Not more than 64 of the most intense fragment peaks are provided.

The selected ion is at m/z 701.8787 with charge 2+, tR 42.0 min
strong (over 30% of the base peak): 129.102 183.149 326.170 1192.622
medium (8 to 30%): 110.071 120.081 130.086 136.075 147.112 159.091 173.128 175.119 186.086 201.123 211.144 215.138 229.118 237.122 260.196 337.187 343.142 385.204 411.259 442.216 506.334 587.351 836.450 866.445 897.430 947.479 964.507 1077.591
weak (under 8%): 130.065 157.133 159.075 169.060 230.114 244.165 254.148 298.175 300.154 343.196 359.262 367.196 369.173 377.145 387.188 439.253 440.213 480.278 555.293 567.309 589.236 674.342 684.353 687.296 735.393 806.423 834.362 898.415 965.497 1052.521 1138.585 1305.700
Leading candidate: PIDIQTNDFVIK
Reliability: very high, 99%
Runners-up: none
Modifications: none | Calculated mass: 1401.7504 Da | Precursor error: -5.4 ppm | Bond coverage: 9 of 11 | Stretches of unproven order: T6-D8
Annotation: 147.112 y1; 260.196 y2; 359.262 y3; 506.334 y4; 836.450 y7; 964.507 y8; 1077.591 y9; 1192.622 y10; 1305.700 y11; 211.144 b2; 326.170 b3; 439.253 b4; 567.309 b5; 897.430 b8; 129.102 y1-H2O; 130.086 y1-NH3; 947.479 y8-NH3; 183.149 a2; 298.175 a3; 411.259 a4; 201.123 int ID-CO; 229.118 int ID; 230.114 int QT; 343.196 int IQT; 377.145 int NDF; 120.081 imm F

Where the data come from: The protein sample was treated with trypsin for digestion. Tandem mass spectra were obtained on Orbitrap Exploris 480 by means of HCD fragmentation.